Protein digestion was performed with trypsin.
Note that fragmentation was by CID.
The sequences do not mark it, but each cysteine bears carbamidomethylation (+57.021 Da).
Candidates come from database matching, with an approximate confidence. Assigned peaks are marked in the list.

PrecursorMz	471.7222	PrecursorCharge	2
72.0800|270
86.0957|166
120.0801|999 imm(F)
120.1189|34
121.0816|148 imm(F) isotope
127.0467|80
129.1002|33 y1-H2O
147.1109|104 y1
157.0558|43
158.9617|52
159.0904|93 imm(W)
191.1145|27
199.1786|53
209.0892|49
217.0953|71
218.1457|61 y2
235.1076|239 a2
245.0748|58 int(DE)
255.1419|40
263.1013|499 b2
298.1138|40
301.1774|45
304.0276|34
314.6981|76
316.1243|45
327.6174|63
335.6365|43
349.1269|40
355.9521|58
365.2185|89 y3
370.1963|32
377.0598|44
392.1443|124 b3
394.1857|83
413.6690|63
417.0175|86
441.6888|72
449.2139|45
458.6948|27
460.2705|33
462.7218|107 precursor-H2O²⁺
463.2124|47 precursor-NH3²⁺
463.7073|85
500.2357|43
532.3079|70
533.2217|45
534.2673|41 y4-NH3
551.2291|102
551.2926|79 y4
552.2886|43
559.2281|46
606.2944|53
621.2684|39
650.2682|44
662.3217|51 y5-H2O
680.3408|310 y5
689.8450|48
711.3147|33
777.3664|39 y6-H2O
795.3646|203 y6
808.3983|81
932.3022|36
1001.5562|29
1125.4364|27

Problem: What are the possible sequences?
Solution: FDEWFAK
Confidence: 99%

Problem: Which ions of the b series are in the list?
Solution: b2 and b3.

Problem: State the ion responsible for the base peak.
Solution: That peak, m/z 120.0801, is imm(F): the immonium ion of phenylalanine.

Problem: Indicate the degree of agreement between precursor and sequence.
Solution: Expected m/z 471.7214; deviation +1.6 ppm.